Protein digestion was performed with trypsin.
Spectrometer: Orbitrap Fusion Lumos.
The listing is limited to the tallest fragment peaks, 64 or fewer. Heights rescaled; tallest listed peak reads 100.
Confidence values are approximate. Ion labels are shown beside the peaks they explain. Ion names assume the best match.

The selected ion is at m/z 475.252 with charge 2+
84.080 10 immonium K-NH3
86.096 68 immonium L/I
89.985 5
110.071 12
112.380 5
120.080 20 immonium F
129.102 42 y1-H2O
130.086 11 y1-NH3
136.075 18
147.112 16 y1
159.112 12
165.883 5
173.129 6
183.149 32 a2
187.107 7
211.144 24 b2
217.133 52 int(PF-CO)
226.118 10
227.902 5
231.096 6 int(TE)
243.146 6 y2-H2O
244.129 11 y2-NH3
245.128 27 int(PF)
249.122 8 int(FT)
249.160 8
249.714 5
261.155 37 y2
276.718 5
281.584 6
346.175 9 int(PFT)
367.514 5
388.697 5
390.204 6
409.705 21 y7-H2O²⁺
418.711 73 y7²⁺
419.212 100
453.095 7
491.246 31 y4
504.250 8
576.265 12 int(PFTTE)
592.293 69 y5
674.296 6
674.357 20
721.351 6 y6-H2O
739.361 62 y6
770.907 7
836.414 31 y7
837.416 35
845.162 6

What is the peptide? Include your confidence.
1. LPFTTENK (0.99)

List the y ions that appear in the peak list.
y1, y2, y4, y5, y6 and y7.